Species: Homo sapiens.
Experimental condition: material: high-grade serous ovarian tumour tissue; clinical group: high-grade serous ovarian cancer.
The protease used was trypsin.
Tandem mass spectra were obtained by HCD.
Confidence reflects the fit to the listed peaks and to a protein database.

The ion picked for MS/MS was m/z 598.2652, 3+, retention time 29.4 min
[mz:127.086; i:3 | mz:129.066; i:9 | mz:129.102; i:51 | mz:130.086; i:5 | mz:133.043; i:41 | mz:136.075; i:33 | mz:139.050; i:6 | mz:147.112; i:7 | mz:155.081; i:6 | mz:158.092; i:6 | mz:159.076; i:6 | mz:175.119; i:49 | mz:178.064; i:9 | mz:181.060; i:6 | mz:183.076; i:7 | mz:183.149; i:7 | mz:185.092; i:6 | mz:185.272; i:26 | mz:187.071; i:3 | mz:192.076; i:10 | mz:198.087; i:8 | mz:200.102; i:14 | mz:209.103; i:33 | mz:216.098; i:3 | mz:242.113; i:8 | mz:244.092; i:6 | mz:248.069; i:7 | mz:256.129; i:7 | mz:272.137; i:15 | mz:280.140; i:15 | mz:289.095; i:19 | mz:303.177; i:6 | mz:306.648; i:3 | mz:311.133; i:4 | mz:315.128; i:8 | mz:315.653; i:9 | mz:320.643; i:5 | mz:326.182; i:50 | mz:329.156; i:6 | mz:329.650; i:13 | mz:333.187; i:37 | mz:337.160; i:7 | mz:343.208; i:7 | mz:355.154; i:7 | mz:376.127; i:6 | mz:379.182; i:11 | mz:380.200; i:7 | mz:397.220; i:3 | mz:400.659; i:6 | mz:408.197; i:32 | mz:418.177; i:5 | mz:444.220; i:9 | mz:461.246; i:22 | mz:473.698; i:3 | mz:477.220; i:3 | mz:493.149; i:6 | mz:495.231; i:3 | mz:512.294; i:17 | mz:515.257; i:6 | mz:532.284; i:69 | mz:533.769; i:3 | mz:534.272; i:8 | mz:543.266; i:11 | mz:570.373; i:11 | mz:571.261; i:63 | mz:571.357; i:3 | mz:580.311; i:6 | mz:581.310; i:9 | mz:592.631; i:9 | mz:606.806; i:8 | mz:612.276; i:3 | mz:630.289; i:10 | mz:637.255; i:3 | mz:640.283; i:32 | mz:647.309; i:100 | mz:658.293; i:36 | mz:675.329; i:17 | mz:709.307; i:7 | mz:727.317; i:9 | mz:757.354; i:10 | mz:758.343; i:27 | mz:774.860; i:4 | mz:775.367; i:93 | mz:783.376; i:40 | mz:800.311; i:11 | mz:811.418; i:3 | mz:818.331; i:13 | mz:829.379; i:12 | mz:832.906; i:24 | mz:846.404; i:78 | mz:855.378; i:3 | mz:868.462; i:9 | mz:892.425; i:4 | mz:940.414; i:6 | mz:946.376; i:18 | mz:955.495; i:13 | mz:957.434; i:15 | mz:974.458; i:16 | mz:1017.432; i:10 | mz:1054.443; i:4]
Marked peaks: 175.119 y1 +R, 333.187 y3 +GT, 461.246 y4 +Q, 532.284 y5 +A, 647.309 y6 +D, 775.367 y7 +Q, 846.404 y8 +A, 974.458 y9 +Q, 209.103 b2 +AH, 280.140 b3 +A, 337.160 b4 +G, 408.197 b5 +A, 571.261 b6 +Y, 658.293 b7 +S, 329.650 b7^2+, 946.376 b9 +C[Carbamidomethyl]Q, 473.698 b9^2+, 158.092 y1-NH3, 444.220 y4-NH3, 515.257 y5-NH3, 630.289 y6-NH3, 757.354 y7-H2O, 758.343 y7-NH3, 379.182 y7-H2O^2+, 829.379 y8-NH3, 957.434 y9-NH3, 640.283 b7-H2O, 320.643 b7-H2O^2+, 800.311 b8-H2O, 400.659 b8-H2O^2+, 543.266 a6, 129.066 int. AG, 159.076 int. GT, 187.071 int. DA, 200.102 int. QA, 216.098 int. QD-CO, 244.092 int. QD, 248.069 int. SC[Carbamidomethyl], 289.095 int. C[Carbamidomethyl]Q, 315.128 int. AQD, 376.127 int. SC[Carbamidomethyl]Q, 133.043 imm. C(cam), 136.075 imm. Y
Best match: AHAGAYSC[Carbamidomethyl]QAQDAQGTR selected as M+1
Est. probability: 0.90
Alternative assignments: none found
PTMs: carbamidomethylation on C8; Monoisotopic mass: 1790.7754 Da; Bonds covered: 14 of 16; Taxon: Homo sapiens; Order not shown by the fragments: A1-H2, G15-T16